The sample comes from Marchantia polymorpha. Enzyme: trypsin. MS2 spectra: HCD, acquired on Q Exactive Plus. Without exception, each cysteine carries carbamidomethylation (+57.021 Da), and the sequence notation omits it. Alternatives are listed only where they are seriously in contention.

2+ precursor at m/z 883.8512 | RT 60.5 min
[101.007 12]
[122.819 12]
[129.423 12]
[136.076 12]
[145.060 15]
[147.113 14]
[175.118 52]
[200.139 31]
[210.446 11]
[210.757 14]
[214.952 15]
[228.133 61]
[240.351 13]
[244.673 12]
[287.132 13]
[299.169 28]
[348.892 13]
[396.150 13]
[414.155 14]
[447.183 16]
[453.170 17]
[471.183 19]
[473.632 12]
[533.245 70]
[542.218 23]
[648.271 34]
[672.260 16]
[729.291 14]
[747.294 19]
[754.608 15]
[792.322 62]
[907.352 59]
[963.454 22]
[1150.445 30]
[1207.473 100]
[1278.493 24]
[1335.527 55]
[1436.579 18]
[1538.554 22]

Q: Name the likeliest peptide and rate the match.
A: SGEGTGAGGWDGSN[Deamidated]GWDR
Confidence: confident

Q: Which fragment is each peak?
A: 145.06 b2, 175.12 y1, 287.13 internal GTGA, 471.18 b6-H2O, 533.25 y4, 542.22 b7-H2O, 648.27 y5, 792.32 y7, 907.35 y8, 1150.45 y10, 1207.47 y11, 1335.53 y13, 1436.58 y14

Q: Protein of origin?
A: S1 motif domain-containing protein (AXG93_4448s1170, A0A176VE59), residues 1497 to 1514.

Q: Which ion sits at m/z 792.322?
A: m/z 792.322 is y7: the last 7 residues (GSNGWDR), charge 1+.